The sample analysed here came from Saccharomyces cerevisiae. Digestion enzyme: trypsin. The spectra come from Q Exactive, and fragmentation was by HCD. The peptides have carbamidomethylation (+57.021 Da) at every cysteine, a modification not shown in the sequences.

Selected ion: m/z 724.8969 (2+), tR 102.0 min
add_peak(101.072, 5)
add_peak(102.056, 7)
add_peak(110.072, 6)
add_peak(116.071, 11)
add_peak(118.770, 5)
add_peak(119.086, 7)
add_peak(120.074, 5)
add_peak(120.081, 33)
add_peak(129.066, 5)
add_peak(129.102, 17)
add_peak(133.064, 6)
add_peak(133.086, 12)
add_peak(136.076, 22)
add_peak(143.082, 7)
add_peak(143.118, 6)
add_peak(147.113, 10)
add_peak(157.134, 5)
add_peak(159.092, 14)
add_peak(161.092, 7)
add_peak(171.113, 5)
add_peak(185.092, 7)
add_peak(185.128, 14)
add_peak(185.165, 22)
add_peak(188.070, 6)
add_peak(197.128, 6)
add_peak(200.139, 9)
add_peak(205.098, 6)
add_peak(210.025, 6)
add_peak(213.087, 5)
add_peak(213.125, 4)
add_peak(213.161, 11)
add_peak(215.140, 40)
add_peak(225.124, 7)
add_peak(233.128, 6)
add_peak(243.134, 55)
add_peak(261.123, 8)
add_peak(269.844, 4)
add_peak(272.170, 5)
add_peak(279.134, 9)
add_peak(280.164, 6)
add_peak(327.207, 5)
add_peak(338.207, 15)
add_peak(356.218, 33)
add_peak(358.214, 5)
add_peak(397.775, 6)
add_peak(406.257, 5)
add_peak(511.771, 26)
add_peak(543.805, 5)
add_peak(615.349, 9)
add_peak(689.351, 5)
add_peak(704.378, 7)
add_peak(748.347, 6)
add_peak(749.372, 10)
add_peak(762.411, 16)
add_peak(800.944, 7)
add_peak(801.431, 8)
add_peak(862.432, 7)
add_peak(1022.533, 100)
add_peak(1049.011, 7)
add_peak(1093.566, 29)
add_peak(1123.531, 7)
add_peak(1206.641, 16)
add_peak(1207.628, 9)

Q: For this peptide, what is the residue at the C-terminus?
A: It is arginine (R).

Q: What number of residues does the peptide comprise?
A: Its length is 12 residues.

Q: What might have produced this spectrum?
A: EIIAPYFLETPR [secure]

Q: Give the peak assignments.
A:
272.170 y2
615.349 y5
762.411 y6
1022.533 y8
511.771 y8(2+)
1093.566 y9
1206.641 y10
243.134 b2
356.218 b3
225.124 b2-18
338.207 b3-18
102.056 a1
215.140 a2
157.134 internal IA-28
185.128 internal IA
233.128 internal PY-28
261.123 internal PY
120.081 imm(F)
136.076 imm(Y)

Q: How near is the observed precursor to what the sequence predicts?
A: Calculated m/z 724.8928 implies an error of +5.6 ppm.

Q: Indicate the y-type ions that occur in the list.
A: y2, y5, y6, y8, y9 and y10.

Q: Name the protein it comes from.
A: Phosphatidylinositol 4-kinase STT4 (STT4, P37297), residues 90 to 101.